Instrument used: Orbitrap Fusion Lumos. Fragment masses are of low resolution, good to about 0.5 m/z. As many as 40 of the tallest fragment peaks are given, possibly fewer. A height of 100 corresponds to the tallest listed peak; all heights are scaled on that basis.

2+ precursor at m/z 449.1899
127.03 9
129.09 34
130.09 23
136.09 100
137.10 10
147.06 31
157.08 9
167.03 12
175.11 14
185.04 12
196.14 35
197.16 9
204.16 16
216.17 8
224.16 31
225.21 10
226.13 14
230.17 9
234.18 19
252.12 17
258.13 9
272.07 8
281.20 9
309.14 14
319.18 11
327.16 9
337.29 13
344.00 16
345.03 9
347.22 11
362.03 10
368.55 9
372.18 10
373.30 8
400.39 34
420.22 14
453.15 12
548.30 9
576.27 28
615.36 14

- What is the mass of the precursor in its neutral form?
  Mass (neutral) 896.365 Da, computed as (m/z − 1.00728) × 2.

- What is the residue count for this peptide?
  The peptide has 9 residues.

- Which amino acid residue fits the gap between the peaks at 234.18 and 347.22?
  A gap of 113.04 fits leucine or isoleucine (L/I), residue mass 113.08.

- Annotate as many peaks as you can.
  147.06 (y1 +K); 234.18 (y2 +S); 347.22 (y3 +L); 576.27 (y6 +GGD); 337.29 (y7^2 +P); 129.09 (y1-H2O); 216.17 (y2-H2O); 127.03 (b2-H3PO4); 224.16 (b3-H3PO4); 281.20 (b4-H3PO4); 453.15 (b6-H3PO4); 400.39 (precursor-H3PO4^2)

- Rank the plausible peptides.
  GS[+79.9663]PGGDLSK (99%)